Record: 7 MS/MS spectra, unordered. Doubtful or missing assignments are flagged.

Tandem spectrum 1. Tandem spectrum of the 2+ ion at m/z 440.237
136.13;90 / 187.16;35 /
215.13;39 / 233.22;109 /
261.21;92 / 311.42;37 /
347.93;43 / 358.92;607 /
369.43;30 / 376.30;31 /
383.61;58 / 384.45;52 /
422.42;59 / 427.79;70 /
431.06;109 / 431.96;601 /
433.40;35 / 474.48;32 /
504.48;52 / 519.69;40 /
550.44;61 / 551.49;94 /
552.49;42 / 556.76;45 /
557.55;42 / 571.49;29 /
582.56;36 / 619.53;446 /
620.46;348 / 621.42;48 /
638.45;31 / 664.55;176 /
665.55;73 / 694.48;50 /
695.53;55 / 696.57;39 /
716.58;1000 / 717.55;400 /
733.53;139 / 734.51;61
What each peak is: 504.48 is y4; 619.53 is y5; 716.58 is y6; 358.92 is y6(2+); 261.21 is b2; 376.30 is b3; 733.53 is b6; 233.22 is a2; 431.06 is p-18(2+); 717.55 is y6 isotope; 734.51 is b6 isotope
Candidate peptides: {"YPDMIIK": 0.95}
Monoisotopic mass: 878.4572 Da
Intensity explained: 56%
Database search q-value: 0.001
Order not shown by the fragments: M4-I6

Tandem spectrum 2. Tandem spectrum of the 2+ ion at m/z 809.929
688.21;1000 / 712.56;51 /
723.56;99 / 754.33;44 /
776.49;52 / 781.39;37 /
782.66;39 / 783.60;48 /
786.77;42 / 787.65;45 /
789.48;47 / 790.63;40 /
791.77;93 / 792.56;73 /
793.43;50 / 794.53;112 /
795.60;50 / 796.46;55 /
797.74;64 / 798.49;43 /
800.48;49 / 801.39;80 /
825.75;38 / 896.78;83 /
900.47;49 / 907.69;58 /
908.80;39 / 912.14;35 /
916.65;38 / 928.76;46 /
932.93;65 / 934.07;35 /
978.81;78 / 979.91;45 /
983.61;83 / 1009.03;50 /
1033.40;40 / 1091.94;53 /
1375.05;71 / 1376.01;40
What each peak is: 723.56 is y7; 794.53 is y8; 907.69 is y9; 978.81 is y10; 1375.05 is y14; 688.21 is y14(2+); 712.56 is b7; 825.75 is b8; 896.78 is b9; 983.61 is b10; 776.49 is y8-18; 801.39 is p-18(2+); 795.60 is y8 isotope; 908.80 is y9 isotope; 979.91 is y10 isotope; 1376.01 is y14 isotope
Candidate peptides: {"MLPGEIALASLDGFGK": 0.90}
Monoisotopic mass: 1617.8436 Da
Intensity explained: 63%
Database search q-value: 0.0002
Order not shown by the fragments: M1-L2, P3-I6, L11-K16

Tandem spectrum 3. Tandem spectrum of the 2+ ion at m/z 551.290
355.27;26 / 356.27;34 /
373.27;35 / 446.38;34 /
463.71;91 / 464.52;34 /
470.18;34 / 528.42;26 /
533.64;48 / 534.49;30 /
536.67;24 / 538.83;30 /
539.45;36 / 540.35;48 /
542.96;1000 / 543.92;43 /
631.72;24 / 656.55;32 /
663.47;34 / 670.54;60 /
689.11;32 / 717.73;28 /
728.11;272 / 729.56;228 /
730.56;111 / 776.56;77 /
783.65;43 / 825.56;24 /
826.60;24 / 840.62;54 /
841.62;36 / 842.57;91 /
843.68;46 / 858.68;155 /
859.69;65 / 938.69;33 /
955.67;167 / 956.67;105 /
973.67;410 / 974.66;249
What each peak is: 446.38 is y3; 729.56 is y5; 858.68 is y6; 973.67 is y7; 373.27 is b3; 656.55 is b5; 842.57 is b6; 955.67 is b7; 840.62 is y6-18; 355.27 is b3-18; 356.27 is b3-17; 825.56 is b6-17; 938.69 is b7-17; 730.56 is y5 isotope; 843.68 is b6 isotope; 859.69 is y6 isotope; 956.67 is b7 isotope; 974.66 is y7 isotope
Candidate peptides: {"KDEPWWIK": 0.99}
Monoisotopic mass: 1100.5655 Da
Intensity explained: 48%
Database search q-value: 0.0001
Order not shown by the fragments: P4-W5

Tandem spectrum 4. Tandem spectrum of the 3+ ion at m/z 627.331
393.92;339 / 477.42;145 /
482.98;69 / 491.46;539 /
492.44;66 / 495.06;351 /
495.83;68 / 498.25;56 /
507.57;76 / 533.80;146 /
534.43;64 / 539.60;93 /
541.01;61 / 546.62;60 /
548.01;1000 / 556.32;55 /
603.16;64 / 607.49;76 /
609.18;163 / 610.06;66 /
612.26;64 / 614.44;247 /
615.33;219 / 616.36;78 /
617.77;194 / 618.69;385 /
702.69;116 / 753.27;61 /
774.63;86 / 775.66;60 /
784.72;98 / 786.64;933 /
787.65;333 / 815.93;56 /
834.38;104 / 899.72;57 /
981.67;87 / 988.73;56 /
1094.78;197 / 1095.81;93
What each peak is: 477.42 is y4; 786.64 is y7; 393.92 is y7(2+); 899.72 is y8; 981.67 is b10; 491.46 is b10(2+); 1094.78 is b11; 548.01 is b11(2+); 702.69 is b14(2+); 753.27 is b15(2+); 787.65 is y7 isotope; 1095.81 is b11 isotope
Candidate peptides: {"VM[Oxidation]QGHAGANVIPLVTSNR": 0.60}

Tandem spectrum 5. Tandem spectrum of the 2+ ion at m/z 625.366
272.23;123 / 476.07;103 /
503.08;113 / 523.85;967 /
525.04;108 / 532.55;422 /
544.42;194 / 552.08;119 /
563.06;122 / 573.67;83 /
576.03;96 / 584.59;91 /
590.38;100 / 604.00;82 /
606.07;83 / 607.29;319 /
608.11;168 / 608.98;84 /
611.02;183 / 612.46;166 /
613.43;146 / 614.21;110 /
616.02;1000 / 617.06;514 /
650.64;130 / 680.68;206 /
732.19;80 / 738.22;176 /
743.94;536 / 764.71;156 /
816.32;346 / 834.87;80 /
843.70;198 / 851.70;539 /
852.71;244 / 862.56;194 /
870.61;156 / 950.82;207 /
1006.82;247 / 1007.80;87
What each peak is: 650.64 is y6; 764.71 is y7; 851.70 is y8; 950.82 is y9; 476.07 is y9(2+); 532.55 is y10(2+); 1006.82 is b10; 616.02 is p-18(2+); 1007.80 is b10 isotope
Candidate peptides: {"SVLVSNGVIHPK": 0.99}
Monoisotopic mass: 1248.7190 Da
Intensity explained: 32%
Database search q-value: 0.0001
Order not shown by the fragments: S1-V2, G7-H10, P11-K12

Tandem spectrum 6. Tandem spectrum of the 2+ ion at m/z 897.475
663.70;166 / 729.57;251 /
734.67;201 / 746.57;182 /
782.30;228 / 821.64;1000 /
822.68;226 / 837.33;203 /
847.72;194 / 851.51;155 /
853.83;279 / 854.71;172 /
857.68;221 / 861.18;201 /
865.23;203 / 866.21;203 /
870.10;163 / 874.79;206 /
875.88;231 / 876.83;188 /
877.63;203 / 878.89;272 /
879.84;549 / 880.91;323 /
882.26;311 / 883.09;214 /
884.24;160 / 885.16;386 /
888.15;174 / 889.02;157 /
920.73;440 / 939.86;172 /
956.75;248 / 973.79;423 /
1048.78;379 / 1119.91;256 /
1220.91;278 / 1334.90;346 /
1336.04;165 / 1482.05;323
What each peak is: 663.70 is y6; 734.67 is y7; 821.64 is y8; 920.73 is y9; 1048.78 is y10; 1119.91 is y11; 1220.91 is y12; 1334.90 is y13; 1482.05 is y14; 746.57 is b7; 874.79 is b8; 973.79 is b9; 782.30 is y15-18(2+); 729.57 is b7-17; 857.68 is b8-17; 956.75 is b9-17; 822.68 is y8 isotope; 1336.04 is y13 isotope
Candidate peptides: {"NVVFNTAQVSAQTSVTK": 0.99}
Monoisotopic mass: 1792.9319 Da
Intensity explained: 52%
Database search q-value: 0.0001
Order not shown by the fragments: N1-V3, Q12-K17

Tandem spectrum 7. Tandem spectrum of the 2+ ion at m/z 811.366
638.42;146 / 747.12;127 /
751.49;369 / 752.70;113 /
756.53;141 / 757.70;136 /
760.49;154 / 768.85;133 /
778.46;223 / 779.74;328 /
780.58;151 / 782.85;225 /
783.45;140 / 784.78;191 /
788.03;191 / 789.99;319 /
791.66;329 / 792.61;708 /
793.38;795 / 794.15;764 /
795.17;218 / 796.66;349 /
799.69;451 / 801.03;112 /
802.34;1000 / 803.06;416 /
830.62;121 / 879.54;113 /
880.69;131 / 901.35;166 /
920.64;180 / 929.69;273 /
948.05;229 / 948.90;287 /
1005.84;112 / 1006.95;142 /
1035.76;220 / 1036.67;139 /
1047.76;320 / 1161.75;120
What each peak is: 792.61 is y8; 920.64 is y9; 1035.76 is y10; 830.62 is b7; 802.34 is p-18(2+); 1036.67 is y10 isotope
Candidate peptides: {"SIEEQDQPSTSDASK": 0.60}

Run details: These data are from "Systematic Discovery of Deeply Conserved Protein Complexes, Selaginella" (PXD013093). The sample under study is from Selaginella moellendorffii. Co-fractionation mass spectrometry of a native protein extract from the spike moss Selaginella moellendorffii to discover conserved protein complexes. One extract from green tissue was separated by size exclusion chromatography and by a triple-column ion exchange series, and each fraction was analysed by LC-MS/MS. Digestion: trypsin. Instrument used: Orbitrap Fusion Lumos. Fragment masses are of low resolution, good to about 0.5 m/z.